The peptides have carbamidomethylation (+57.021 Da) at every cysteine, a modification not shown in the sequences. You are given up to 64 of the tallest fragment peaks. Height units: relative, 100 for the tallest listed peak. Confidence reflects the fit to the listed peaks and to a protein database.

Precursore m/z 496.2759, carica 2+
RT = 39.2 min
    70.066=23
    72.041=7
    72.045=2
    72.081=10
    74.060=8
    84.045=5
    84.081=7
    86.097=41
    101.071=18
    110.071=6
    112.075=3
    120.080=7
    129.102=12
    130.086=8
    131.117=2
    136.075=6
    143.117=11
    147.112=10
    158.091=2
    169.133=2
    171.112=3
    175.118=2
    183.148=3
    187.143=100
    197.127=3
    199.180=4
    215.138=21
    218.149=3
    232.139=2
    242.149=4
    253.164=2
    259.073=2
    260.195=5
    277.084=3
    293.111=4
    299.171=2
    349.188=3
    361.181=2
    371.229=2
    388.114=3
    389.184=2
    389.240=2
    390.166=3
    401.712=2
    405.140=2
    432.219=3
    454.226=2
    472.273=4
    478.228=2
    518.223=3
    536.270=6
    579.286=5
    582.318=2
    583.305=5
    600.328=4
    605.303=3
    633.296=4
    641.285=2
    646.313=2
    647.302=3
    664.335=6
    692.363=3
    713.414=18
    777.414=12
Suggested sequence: TLLQM(+15.99)ELK
Conf.: very strong
Modified residues: oxidation on M5
Molecular formula: C43H78N10O14S
Mass error: -4.8 ppm
Bond coverage: 6 of 7
Protein match: Uncharacterized protein (NITMOv2_2235, A0A0K2GCG4)
Residues: 85-92
Precursor neutral mass: 990.537 Da
Order taken from the database: T1-L2
Peak identities: a2 at 187.14, imm L/I at 86.10, b2 at 215.14, imm Q at 101.07, y6-CH4SO at 713.41, y1-H2O at 129.10, y6 at 777.41, y1 at 147.11, y1-NH3 at 130.09, a1 at 74.06, imm K-NH3 at 84.08, y5 at 664.34, y4 at 536.27, y2 at 260.20, imm E-H2O at 84.05, internal LQ at 242.15, y5-CH4SO at 600.33, y4-CH4SO at 472.27, y5-NH3 at 647.30, internal LQM(+15.99)E at 518.22, internal M(+15.99)EL at 390.17, internal M(+15.99)E at 277.08, b2-H2O at 197.13, y3-H2O at 371.23, y5-H2O at 646.31, internal M(+15.99)E-H2O at 259.07, internal QM(+15.99)E at 405.14, internal LQM(+15.99) at 389.18, y3 at 389.24

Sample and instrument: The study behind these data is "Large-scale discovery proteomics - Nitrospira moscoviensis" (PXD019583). Sample: Nitrospira moscoviensis. Sample conditions: run type: fraction series; strain: M-1; genome: NZ_CP011801.1; material: cells; medium: NOB mineral salts medium with nitrite; setting: membrane bioreactor, steady state; extract: soluble protein fraction, high pH reversed-phase fractionated; fraction: high pH fraction 5. Enzyme used for proteolysis: trypsin. The peptides were measured on Q Exactive.